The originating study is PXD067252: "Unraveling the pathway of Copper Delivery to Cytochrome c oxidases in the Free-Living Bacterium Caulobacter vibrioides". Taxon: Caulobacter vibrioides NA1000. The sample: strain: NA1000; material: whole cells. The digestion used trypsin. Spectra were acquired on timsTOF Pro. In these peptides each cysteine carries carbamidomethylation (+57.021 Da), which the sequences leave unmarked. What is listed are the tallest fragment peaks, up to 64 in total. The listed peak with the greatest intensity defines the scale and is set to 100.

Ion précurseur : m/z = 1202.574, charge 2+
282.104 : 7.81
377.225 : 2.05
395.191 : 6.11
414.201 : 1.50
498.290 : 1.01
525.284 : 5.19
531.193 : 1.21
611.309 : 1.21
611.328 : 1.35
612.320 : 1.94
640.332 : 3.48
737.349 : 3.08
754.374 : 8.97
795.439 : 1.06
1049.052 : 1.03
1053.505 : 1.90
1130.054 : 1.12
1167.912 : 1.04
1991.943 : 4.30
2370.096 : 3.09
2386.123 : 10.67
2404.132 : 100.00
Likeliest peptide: DPSILNNPQNEEEEALYAVMK
Confidence in the match: 90%
Lower-ranked matches: none in contention
Calculated monoisotopic mass: 2403.1264 Da
Intensity explained: 82%
Cleavages seen: 6 of 20
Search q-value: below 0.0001
Neutral mass: 2403.133 Da
Order not fixed by the main ion series: D1-I4, L5-N6, P8-E14, A15-L16, Y17-A18, V19-K21
Identified fragments:
m/z 282.104: b3-H2O
m/z 377.225: y3
m/z 395.191: b4-H2O
m/z 611.328: y5
m/z 640.332: b6
m/z 737.349: b7-NH3
m/z 754.374: b7
m/z 795.439: y7
m/z 1991.943: y17
m/z 2404.132: p